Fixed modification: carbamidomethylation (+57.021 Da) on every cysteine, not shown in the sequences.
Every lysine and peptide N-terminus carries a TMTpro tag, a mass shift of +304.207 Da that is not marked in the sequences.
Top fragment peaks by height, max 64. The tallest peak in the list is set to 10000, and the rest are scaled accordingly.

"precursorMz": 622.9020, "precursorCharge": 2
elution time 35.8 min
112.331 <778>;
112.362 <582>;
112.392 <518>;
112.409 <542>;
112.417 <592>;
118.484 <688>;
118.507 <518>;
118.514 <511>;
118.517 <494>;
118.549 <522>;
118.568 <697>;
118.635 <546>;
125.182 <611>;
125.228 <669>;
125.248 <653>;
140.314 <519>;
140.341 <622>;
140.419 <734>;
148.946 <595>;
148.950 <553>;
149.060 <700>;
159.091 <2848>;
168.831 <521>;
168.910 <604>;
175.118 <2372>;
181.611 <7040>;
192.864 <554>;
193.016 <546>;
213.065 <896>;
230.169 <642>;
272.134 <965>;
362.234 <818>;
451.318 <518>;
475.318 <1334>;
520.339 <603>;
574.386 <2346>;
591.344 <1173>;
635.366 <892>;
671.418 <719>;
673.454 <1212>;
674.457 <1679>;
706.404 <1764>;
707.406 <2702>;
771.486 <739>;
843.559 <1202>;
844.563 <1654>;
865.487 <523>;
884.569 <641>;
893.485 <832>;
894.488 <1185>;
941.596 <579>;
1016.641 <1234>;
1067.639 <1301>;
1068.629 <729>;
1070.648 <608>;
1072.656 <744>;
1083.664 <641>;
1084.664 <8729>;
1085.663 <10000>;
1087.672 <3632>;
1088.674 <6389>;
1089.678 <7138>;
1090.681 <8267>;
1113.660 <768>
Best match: GIVVLGINR
Assignment confidence: very likely
PTMs: only the fixed ones | Calculated monoisotopic mass: 1243.7937 Da | Matched intensity: 11% | Bond coverage: 6 of 8 | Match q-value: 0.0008 | Source protein: Methylglutaconyl-CoA hydratase, mitochondrial (AUH, Q13825) | Location: 88-96 | Protein's organism: Homo sapiens | Precursor neutral mass: 1243.789 Da
Peak assignments:
| m/z | ion |
|---|---|
| 175.118 | y1 |
| 272.134 | y2-NH3 |
| 362.234 | b1 |
| 475.318 | b2 |
| 574.386 | b3 |
| 671.418 | y6 |
| 673.454 | b4 |
| 843.559 | b6 |

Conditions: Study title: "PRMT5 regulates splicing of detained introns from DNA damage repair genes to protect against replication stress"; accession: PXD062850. Organism(s): Homo sapiens. The peptides result from digestion with trypsin. Measured on Orbitrap Eclipse (HCD).